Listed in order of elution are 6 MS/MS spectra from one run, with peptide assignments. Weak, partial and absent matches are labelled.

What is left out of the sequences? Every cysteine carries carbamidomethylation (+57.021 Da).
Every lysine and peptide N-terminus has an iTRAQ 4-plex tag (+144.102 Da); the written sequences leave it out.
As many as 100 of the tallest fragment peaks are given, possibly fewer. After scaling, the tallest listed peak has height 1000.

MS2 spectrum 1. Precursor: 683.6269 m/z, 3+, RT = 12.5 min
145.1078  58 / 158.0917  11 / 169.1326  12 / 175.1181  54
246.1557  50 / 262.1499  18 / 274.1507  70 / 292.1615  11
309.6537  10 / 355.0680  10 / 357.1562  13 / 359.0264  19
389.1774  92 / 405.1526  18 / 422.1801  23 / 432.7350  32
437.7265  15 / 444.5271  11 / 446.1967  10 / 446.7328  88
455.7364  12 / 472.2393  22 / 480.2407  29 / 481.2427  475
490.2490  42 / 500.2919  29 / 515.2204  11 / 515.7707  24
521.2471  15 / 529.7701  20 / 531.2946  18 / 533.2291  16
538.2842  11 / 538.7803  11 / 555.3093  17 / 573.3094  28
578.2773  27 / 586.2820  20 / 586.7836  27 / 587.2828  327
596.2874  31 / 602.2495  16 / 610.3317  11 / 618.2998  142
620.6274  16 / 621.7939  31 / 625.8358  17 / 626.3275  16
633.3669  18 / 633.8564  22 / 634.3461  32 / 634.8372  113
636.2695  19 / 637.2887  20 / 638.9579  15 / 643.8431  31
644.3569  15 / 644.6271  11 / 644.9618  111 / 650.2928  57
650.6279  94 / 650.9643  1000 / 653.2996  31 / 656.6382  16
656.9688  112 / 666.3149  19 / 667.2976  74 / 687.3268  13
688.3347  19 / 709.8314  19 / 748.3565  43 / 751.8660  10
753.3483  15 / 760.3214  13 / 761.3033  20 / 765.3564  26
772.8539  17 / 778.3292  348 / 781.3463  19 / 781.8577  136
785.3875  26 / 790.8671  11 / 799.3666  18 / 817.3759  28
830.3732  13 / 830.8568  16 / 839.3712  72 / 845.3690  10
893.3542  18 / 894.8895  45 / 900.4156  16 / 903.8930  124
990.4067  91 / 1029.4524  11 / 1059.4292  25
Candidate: EDGSSKS(ph)PDCPVCSR (95%)
Assignments: precursor-H3PO4(3+) = 650.9643, b7-H3PO4(2+) = 481.2427, y6 = 778.3292, b9-H3PO4(2+) = 587.2828, y5 = 618.2998, y13-H3PO4(2+) = 781.8577, b2 = 389.1774, y8 = 990.4067, b6(2+) = 446.7328, b10-H3PO4(2+) = 667.2976, y14-H3PO4(2+) = 839.3712, b1 = 274.1507, intact tag = 145.1078, y1 = 175.1181, a1 = 246.1557, b12-H3PO4(2+) = 765.3564, y3 = 422.1801, b8-H3PO4(2+) = 529.7701, y6-NH3 = 761.3033, y10-H3PO4(2+) = 666.3149, b9(2+) = 636.2695, y11-H3PO4(2+) = 709.8314, y2 = 262.1499, y7 = 893.3542, y3-NH3 = 405.1526, b4 = 533.2291, b5-H2O = 602.2495, y4 = 521.2471, y12-H3PO4(2+) = 753.3483, b6-H2O(2+) = 437.7265, CPV internal = 357.1562, y6-H2O = 760.3214, b4-H2O = 515.2204, y1-NH3 = 158.0917, y5(2+) = 309.6537, b3 = 446.1967, b13-H3PO4(2+) = 845.3690

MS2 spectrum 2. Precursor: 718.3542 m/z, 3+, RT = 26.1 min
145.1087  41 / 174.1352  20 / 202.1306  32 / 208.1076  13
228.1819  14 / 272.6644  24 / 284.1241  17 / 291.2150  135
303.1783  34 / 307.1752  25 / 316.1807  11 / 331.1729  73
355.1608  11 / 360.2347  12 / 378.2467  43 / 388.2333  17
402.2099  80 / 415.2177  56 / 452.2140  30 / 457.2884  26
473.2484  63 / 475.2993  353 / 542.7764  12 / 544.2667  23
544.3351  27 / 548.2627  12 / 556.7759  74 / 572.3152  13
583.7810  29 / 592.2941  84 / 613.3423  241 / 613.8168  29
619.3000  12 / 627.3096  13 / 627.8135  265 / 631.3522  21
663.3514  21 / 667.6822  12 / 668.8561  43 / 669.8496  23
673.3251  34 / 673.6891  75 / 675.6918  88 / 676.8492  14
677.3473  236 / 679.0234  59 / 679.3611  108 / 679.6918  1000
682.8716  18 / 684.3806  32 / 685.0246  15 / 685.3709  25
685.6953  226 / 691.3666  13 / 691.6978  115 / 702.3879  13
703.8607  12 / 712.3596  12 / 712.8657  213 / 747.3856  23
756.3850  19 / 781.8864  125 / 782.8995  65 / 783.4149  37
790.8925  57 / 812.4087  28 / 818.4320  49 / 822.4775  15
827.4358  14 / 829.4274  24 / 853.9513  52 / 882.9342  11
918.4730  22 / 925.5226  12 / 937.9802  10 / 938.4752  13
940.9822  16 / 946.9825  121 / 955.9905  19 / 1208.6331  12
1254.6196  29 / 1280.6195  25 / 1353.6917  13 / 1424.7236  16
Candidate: GEAAAERPGEAAVASS(ph)PSK (95%)
Assignments: y3 = 475.2993, b12(2+) = 627.8135, b13(2+) = 677.3473, precursor-H3PO4(3+) = 685.6953, b14(2+) = 712.8657, y1 = 291.2150, b11(2+) = 592.2941, b3 = 402.2099, b10(2+) = 556.7759, b2 = 331.1729, b4 = 473.2484, b16-H3PO4(2+) = 790.8925, b7(2+) = 415.2177, y2 = 378.2467, intact tag = 145.1087, a2 = 303.1783, b6 = 673.3251, b1 = 202.1306, b12 = 1254.6196, b11-NH3(2+) = 583.7810, b7-NH3 = 812.4087, y3-H2O = 457.2884, b7 = 829.4274, y4-H3PO4(2+) = 272.6644, y5-H3PO4 = 631.3522, a1 = 174.1352, b15(2+) = 756.3850, PGE internal = 284.1241, b14 = 1424.7236, y16-H3PO4(2+) = 827.4358, b13 = 1353.6917, y6-H3PO4 = 702.3879, b12-NH3(2+) = 619.3000, b10-NH3(2+) = 548.2627, y2-H2O = 360.2347, b14-H2O(2+) = 703.8607, y5-H3PO4(2+) = 316.1807, PGEA internal = 355.1608, b18-H3PO4(2+) = 882.9342

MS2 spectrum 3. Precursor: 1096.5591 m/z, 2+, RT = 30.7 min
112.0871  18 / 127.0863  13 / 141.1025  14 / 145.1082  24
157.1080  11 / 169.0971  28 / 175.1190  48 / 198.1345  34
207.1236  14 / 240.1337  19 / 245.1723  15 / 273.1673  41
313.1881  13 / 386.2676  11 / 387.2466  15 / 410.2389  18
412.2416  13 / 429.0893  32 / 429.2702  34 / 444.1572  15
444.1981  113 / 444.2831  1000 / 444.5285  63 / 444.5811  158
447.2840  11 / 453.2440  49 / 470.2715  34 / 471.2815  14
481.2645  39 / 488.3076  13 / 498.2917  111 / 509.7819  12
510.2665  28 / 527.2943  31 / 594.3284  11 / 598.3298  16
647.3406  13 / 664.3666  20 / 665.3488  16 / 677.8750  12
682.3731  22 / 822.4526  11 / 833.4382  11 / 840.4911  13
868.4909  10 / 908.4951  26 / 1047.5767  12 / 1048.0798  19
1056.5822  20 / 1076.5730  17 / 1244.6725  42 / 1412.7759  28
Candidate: QRS(ph)PSPAPAPAPAAAAGPPTR (85%) or QRSPS(ph)PAPAPAPAAAAGPPTR (10%)
Localization is not certain.
Assignments for the first candidate: b3-H3PO4 = 498.2917, y4-NH3 = 453.2440, y1 = 175.1190, y14 = 1244.6725, b1 = 273.1673, y11-H2O(2+) = 481.2645, b2 = 429.2702, y4 = 470.2715, y5 = 527.2943, y5-NH3 = 510.2665, y16 = 1412.7759, y10 = 908.4951, intact tag = 145.1082, b5-H3PO4 = 682.3731, precursor-H3PO4(2+) iso1 = 1048.0798, APA internal = 240.1337, immonium R-NH3 = 112.0871, y12 = 1076.5730, y6 = 598.3298, a1 = 245.1723, y4 iso1 = 471.2815, b2-NH3 = 412.2416, b13-H3PO4(2+) = 677.8750, precursor-H3PO4(2+) = 1047.5767, y1-H2O = 157.1080

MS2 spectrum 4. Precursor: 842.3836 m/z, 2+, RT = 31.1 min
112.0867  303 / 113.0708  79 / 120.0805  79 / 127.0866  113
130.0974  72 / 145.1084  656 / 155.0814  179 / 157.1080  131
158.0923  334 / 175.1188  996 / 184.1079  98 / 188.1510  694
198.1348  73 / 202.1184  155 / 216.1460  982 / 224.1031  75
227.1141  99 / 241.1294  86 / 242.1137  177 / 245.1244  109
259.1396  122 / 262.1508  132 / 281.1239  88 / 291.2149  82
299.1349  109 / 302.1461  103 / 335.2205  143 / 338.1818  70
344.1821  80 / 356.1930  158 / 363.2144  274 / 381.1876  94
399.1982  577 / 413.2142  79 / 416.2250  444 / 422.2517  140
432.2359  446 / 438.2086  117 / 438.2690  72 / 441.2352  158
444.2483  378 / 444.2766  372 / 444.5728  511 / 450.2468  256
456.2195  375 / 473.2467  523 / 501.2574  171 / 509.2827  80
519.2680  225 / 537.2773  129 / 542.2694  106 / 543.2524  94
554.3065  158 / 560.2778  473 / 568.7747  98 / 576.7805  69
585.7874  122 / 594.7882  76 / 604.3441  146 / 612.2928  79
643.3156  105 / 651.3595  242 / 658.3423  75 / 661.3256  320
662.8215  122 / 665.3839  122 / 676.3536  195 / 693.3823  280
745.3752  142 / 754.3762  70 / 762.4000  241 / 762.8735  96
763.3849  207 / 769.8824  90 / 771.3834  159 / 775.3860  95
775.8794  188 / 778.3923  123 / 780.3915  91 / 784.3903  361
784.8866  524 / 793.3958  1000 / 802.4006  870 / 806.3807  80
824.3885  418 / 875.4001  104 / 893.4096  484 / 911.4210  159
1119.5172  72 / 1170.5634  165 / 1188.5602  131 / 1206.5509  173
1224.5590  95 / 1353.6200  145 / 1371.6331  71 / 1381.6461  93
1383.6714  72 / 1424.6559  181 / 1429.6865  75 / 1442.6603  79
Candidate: AFSSRS(ph)YTSGPGSR (80%) or AFSSRSYT(ph)SGPGSR (15%)
Localization is not certain.
Assignments for the first candidate: precursor-H3PO4(2+) = 793.3958, y1 = 175.1188, b1 = 216.1460, a1 = 188.1510, intact tag = 145.1084, y4-NH3 = 399.1982, y5 = 473.2467, y9-H3PO4 = 893.4096, y6 = 560.2778, b3-H2O = 432.2359, y4 = 416.2250, y8 = 824.3885, y5-NH3 = 456.2195, y1-NH3 = 158.0923, y7 = 661.3256, immonium R-NH3 = 112.0867, b5 = 693.3823, b2 = 363.2144, b3 = 450.2468, b6-H3PO4 = 762.4000, b4-H2O = 519.2680, b5-NH3 = 676.3536, GP internal = 155.0814, SGP internal = 242.1137, b10-H3PO4 = 1170.5634, a2 = 335.2205, a3 = 422.2517, y2 = 262.1508, y1-H2O = 157.1080, b4 = 537.2773, a5 = 665.3839, b10-H3PO4(2+) = 585.7874, b12-H3PO4(2+) = 662.8215, GP-CO internal = 127.0866, SGPG internal = 299.1349, y2-NH3 = 245.1244, y6-H2O = 542.2694, y7-H2O = 643.3156, y3-NH3 = 302.1461, y11-H3PO4(2+) = 568.7747, y6-NH3 = 543.2524, a4 = 509.2827, y8-H2O = 806.3807, y12-H3PO4(2+) = 612.2928, immonium F = 120.0805, SGP-H2O internal = 224.1031

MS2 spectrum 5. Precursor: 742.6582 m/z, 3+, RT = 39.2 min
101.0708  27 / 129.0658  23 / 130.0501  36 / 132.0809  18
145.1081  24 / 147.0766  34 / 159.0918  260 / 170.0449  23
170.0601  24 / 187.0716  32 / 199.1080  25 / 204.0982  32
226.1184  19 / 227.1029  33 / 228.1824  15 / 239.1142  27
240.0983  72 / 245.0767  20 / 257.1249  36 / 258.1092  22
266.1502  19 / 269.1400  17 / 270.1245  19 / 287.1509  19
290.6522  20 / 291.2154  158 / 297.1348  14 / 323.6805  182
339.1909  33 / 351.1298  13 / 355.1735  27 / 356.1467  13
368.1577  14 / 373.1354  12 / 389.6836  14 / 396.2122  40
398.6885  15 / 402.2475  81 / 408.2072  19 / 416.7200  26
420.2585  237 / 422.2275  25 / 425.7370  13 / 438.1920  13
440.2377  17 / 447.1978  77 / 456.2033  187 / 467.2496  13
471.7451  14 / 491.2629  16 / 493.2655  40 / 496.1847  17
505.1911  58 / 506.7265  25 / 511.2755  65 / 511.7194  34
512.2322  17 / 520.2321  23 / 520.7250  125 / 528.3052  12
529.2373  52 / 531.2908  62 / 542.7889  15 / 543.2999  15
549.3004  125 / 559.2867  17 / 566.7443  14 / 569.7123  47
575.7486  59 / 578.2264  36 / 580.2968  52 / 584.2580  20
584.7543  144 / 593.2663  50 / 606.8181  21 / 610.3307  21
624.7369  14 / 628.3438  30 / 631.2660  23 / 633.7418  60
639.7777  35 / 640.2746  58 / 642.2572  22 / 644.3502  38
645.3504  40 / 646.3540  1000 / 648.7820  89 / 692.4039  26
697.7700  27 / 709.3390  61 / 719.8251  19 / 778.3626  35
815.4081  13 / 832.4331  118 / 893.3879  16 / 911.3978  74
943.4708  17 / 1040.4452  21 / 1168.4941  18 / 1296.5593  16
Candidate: GHTAS(ph)ESDEQQWPEEK (95%)
Assignments: y4 = 646.3540, immonium W = 159.0918, y2 = 420.2585, b8-H3PO4(2+) = 456.2033, y4(2+) = 323.6805, y1 = 291.2154, b10-H3PO4(2+) = 584.7543, b9-H3PO4(2+) = 520.7250, y3 = 549.3004, y5 = 832.4331, b11-H3PO4(2+) = 648.7820, y2-H2O = 402.2475, b8-H3PO4 = 911.3978, EQ-H2O internal = 240.0983, b4 = 511.2755, y3-H2O = 531.2908, b6-H3PO4 = 709.3390, b10(2+) = 633.7418, b8(2+) = 505.1911, b5-H3PO4 = 580.2968, b9(2+) = 569.7123, b4-H2O = 493.2655, QQ internal = 257.1249, b2 = 339.1909, PE internal = 227.1029, y4-H2O = 628.3438, immonium Q = 101.0708, b6-H3PO4(2+) = 355.1735, b11(2+) = 697.7700, HT internal = 239.1142, y5(2+) = 416.7200, PE-CO internal = 199.1080, b3-H2O = 422.2275, intact tag = 145.1081, EQ internal = 258.1092, b9-H3PO4 = 1040.4452, DE internal = 245.0767, b5-H3PO4(2+) = 290.6522, y5-NH3(2+) = 408.2072, y3-H2O(2+) = 266.1502, b10-H3PO4 = 1168.4941, y6-NH3 = 943.4708, b3 = 440.2377, b8-H2O(2+) = 496.1847, b11-H3PO4 = 1296.5593, b7-H3PO4(2+) = 398.6885, y6-H2O(2+) = 471.7451, b10-H2O(2+) = 624.7369, y5-NH3 = 815.4081, PEE internal = 356.1467, DEQ internal = 373.1354

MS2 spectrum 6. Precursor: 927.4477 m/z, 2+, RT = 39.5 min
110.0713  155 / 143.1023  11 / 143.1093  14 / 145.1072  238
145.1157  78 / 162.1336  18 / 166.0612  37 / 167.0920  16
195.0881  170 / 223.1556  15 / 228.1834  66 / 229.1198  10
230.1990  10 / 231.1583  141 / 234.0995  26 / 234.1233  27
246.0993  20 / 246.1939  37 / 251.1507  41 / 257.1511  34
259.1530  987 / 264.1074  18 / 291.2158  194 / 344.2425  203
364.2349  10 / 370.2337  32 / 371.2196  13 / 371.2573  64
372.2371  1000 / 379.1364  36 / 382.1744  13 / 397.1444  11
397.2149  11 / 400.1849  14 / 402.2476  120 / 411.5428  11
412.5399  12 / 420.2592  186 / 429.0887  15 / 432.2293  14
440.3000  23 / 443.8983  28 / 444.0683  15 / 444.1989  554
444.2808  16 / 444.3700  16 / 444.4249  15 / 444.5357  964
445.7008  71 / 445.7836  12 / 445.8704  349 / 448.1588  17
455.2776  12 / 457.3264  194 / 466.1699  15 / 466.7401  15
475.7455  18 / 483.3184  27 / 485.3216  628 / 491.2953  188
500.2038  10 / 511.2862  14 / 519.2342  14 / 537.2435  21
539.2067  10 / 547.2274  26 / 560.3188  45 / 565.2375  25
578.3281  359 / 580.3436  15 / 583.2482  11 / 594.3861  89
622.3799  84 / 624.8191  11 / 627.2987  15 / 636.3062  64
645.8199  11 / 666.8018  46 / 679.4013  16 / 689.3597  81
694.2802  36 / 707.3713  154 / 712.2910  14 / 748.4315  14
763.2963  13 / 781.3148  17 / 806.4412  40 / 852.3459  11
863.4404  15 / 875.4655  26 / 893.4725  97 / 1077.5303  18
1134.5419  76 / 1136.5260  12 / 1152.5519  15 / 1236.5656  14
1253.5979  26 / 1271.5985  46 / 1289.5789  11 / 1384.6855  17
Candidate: NIIHGS(ph)DSVESAEK (98%)
Assignments: b2 = 372.2371, b1 = 259.1530, b3 = 485.3216, y4 = 578.3281, intact tag = 145.1072, a2 = 344.2425, a3 = 457.3264, y1 = 291.2158, y3 = 491.2953, y2 = 420.2592, HG internal = 195.0881, immonium H = 110.0713, y5 = 707.3713, a1 = 231.1583, y2-H2O = 402.2476, y7 = 893.4725, a4 = 594.3861, b4 = 622.3799, y5-H2O = 689.3597, y10-H3PO4 = 1134.5419, y11-H3PO4(2+) = 636.3062, y11-H3PO4 = 1271.5985, y4-H2O = 560.3188, IH internal = 251.1507, y6 = 806.4412, y7-H2O = 875.4655, b8-H3PO4(2+) = 475.7455, y9-H3PO4 = 1077.5303, y12-H3PO4 = 1384.6855, HG-CO internal = 167.0920, b5 = 679.4013, IH-CO internal = 223.1556, b7-H3PO4(2+) = 432.2293, b6-H3PO4 = 748.4315, VE internal = 229.1198, IIH internal = 364.2349

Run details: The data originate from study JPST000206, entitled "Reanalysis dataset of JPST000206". Species: Homo sapiens. Conditions of this sample: strain: HCT116; material: cells; extract: IMAC phosphopeptide enrichment; itraq mix: metastatic clone (116, 117) and non-metastatic parent clone (114, 115). The digest was prepared with trypsin. Instrument of acquisition: LTQ Orbitrap Velos.